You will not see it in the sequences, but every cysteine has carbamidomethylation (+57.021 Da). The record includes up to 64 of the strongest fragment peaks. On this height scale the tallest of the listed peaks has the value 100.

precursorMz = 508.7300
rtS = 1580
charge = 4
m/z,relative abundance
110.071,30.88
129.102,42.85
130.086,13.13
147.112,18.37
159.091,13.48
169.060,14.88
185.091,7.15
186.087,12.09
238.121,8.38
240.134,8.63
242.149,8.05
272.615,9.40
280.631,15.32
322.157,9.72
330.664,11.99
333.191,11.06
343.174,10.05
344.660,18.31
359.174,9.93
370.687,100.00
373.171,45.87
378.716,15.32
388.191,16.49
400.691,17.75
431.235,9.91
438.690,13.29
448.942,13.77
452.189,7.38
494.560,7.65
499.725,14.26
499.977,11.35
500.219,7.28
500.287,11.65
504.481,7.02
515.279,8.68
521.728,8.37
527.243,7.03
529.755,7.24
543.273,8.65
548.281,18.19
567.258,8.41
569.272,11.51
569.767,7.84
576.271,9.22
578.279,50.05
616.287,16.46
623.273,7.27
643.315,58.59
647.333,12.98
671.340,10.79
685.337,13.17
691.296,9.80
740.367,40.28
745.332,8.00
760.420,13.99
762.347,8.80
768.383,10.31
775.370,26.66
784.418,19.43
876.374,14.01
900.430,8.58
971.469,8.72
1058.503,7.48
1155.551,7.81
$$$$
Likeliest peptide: GQHEVHGMPSANTHNTWK with an M+1 precursor
Posterior probability: 90%
Monoisotopic mass: 2029.9177 Da
Share of listed intensity explained: 43%
Bonds covered: 13 of 17
From protein: Stromal cell-derived factor 2-like protein 1 (SDF2L1, Q9HCN8)
Residues: 184-201
Organism: Homo sapiens
Measured neutral mass: 2030.891 Da (M+1 peak)
Residues the ladder does not order: G1-Q2, H3-E4, V5-H6, N15-T16
Peak assignments: 110.071 is imm H, 129.102 is y1-H2O, 130.086 is y1-NH3, 147.112 is y1, 159.091 is imm W, 169.060 is b2-NH3, 186.087 is b2, 333.191 is y2, 343.174 is y5++, 344.660 is b6++, 373.171 is b7++, 438.690 is b8++, 452.189 is b4, 521.728 is b10-H2O++, 529.755 is y9++, 548.281 is y4, 569.272 is y10-H2O++, 569.767 is y10-NH3++, 578.279 is y10++, 623.273 is b12++, 685.337 is y5, 745.332 is b7, 768.383 is y6-H2O, 876.374 is b8, 900.430 is y7, 971.469 is y8, 1058.503 is y9, 1155.551 is y10

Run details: The sample derives from Homo sapiens. Enzymatic digestion was performed using trypsin. MS2 fragmentation method: HCD.